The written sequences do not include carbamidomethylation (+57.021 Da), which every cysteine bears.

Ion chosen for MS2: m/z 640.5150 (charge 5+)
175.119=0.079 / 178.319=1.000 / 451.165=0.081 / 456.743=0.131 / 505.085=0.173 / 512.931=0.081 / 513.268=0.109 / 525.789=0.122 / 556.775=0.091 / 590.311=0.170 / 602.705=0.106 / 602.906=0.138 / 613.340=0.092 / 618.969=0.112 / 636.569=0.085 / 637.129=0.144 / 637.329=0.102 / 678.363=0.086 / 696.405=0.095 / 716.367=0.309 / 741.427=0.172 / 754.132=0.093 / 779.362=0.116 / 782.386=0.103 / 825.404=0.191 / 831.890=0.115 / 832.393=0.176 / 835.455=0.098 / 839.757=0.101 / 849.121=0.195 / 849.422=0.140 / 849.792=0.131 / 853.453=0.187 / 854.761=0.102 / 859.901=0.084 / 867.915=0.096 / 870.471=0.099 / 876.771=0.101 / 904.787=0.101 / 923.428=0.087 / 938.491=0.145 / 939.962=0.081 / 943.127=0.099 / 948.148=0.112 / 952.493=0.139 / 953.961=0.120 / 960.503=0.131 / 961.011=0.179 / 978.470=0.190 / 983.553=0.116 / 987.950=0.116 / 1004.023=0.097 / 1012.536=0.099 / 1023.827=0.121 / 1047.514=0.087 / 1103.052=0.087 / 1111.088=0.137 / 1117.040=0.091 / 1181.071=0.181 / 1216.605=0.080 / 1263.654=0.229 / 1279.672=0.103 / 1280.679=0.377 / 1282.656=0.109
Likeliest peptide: LHDVLTRPFEEQAGMEQYAQRPPDWGK, 0.90
Mods: none
Elemental formula: C142H212N40O43S
Theoretical neutral mass: 3197.5353 Da
Measured neutral mass: 3197.539 Da
Order not shown by the fragments: L1-T6, R7-E10, Q12-A13, G14-A19, P22-G26
Peak assignments: 831.890: y14 2+, 923.428: z16 2+, 987.950: z17 2+, 512.931: b13 3+, 696.405: c6, 613.340: c10 2+, 1117.040: c19 2+, 1181.071: c20 2+, 839.757: c21 3+, 1023.827: c26 3+, 513.268: b13 3+ 13C, 832.393: y14 2+ 13C

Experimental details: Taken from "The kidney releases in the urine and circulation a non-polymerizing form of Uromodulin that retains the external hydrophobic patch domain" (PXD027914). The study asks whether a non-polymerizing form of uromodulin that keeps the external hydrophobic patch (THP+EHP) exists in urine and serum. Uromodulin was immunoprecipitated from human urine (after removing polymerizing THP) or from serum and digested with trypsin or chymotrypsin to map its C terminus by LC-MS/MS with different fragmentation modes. Immunoprecipitation with anti-THP+EHP antibody; urea denaturation, TCEP reduction, chloroacetamide alkylation, PNGase F deglycosylation, trypsin/LysC or chymotrypsin digestion, C18 cleanup; Orbitrap Fusion Lumos (CID or EThcD) or Exploris 480 with FAIMS. Sample conditions: organism: Homo sapiens; method: Orbitrap Fusion Lumos, trypsin digest, EThcD. The digest was prepared with trypsin. Dissociation method: EThcD.